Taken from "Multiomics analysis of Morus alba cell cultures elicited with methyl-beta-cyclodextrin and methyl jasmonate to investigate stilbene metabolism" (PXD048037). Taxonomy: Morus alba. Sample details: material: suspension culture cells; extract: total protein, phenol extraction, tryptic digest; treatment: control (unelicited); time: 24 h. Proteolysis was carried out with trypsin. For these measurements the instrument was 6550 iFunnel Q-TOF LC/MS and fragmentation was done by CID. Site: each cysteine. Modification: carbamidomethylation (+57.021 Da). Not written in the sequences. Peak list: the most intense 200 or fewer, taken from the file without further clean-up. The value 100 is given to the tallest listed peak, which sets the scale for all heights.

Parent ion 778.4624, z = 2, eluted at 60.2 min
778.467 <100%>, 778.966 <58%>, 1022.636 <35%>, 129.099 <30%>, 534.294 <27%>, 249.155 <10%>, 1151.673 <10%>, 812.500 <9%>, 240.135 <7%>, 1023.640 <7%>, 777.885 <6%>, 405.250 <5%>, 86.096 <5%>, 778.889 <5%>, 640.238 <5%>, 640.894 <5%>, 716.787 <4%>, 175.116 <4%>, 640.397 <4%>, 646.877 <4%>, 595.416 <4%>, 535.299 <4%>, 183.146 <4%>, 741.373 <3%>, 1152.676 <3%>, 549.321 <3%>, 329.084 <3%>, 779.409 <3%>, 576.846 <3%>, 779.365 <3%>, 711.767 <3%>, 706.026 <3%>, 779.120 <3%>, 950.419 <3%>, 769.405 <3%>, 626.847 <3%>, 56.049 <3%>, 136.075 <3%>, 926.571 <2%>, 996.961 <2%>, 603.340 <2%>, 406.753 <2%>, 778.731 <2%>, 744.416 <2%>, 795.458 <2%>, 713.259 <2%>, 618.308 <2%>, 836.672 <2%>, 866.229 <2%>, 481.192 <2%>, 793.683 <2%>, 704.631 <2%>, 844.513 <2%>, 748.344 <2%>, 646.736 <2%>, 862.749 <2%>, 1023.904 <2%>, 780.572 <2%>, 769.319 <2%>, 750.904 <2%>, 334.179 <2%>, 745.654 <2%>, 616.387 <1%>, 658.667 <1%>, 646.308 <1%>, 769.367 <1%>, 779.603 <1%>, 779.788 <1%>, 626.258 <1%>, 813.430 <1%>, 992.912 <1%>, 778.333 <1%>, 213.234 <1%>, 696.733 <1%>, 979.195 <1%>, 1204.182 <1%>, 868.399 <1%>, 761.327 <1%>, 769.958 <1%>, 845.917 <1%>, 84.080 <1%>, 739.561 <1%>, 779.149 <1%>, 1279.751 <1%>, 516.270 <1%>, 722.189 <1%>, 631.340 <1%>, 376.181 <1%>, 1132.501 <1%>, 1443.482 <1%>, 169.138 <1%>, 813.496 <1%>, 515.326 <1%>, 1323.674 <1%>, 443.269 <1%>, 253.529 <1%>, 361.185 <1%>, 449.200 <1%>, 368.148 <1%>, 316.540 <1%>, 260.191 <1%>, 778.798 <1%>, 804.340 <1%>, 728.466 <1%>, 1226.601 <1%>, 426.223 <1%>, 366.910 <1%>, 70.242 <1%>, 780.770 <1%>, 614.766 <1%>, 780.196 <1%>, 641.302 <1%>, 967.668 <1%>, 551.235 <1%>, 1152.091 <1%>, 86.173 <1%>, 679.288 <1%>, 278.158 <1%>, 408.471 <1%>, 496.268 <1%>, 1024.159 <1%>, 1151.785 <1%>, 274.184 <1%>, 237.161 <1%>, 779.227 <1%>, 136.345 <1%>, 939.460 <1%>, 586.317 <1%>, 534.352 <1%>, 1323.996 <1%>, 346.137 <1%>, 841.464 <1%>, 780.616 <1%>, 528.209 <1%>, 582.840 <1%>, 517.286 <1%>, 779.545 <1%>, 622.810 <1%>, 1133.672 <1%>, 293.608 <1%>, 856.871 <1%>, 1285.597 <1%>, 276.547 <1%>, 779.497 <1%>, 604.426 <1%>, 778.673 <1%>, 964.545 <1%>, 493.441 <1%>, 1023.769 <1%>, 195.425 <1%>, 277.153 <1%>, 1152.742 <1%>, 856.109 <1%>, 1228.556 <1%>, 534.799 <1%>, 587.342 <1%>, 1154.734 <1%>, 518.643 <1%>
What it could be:
1. LYKEPIPVTQLVR (prob. 99%)
Modified residues: none
Precursor error: -2.0 ppm
Peaks accounted for:
mz,ion
84.08,immonium K-NH3
86.10,immonium L/I
136.08,immonium Y
175.12,y1
274.18,y2
277.15,b2
405.25,b3
406.75,y7++
515.33,y4
534.29,b4
535.30,b4 iso1
616.39,y5
631.34,b5
640.40,y11++
640.89,y11++ iso1
744.42,b6
769.96,precursor-NH3++
778.47,precursor++
795.46,y7-NH3
812.50,y7
813.50,y7 iso1
1022.64,y9
1023.64,y9 iso1
1133.67,y10-H2O
1151.67,y10
1152.68,y10 iso1
1279.75,y11